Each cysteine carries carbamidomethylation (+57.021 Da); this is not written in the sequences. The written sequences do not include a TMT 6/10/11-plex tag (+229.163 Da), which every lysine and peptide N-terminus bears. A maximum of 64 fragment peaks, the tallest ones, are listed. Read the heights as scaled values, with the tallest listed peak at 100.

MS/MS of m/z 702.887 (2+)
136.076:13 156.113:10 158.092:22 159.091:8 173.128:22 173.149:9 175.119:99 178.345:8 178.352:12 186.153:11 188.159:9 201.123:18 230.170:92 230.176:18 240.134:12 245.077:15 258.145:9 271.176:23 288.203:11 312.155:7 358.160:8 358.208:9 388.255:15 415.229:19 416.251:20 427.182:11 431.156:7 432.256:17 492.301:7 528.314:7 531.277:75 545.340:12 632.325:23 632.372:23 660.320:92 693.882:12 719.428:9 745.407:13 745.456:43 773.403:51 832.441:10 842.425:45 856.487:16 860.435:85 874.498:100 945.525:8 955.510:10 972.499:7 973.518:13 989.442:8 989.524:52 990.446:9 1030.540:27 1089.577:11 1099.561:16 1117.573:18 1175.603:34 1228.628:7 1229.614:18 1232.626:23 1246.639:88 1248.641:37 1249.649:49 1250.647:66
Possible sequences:
- WDEISIGSLR | very strong, 99%
Chemical formula: C60[13C]4H102N15[15N]O19; Calculated mass: 1403.7612 Da; Bonds covered: 9 of 9; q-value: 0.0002; Source protein: Molybdenum cofactor sulfurase (MOCOS, Q96EN8); Order not shown by the fragments: none
What each peak is:
136.076 13 ?
156.113 10 ?
158.092 22 y1-NH3
159.091 8 imm(W)
173.128 22 int. IS-CO
173.149 9 ?
175.119 99 y1
178.345 8 ?
178.352 12 ?
186.153 11 ?
188.159 9 ?
201.123 18 int. IS
230.170 92 tag ion
230.176 18 ?
240.134 12 int. SIG-H2O
245.077 15 int. DE
258.145 9 int. SIG
271.176 23 y2-NH3
288.203 11 y2
312.155 7 ?
358.160 8 int. DEI
358.208 9 y3-NH3
388.255 15 a1
415.229 19 y4-NH3
416.251 20 b1
427.182 11 ?
431.156 7 ?
432.256 17 y4
492.301 7 ?
528.314 7 y5-NH3
531.277 75 b2
545.340 12 y5
632.325 23 a3
632.372 23 y6
660.320 92 b3
693.882 12 parent-H2O^2+
719.428 9 ?
745.407 13 a4
745.456 43 y7
773.403 51 b4
832.441 10 a5
842.425 45 b5-H2O
856.487 16 y8-H2O
860.435 85 b5
874.498 100 y8
945.525 8 a6
955.510 10 b6-H2O
972.499 7 y9-NH3
973.518 13 b6
989.442 8 ?
989.524 52 y9
990.446 9 ?
1030.540 27 b7
1089.577 11 a8
1099.561 16 b8-H2O
1117.573 18 b8
1175.603 34 ?
1228.628 7 ?
1229.614 18 ?
1232.626 23 ?
1246.639 88 ?
1248.641 37 ?
1249.649 49 ?
1250.647 66 ?

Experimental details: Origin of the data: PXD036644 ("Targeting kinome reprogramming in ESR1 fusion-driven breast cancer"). Species in the dataset: Homo sapiens and Mus musculus. Recorded for this sample: material: patient-derived xenograft tumor; clinical group: ER-positive breast cancer; fraction: 04. enzyme=trypsin. Data were collected with HCD fragmentation on LTQ Orbitrap.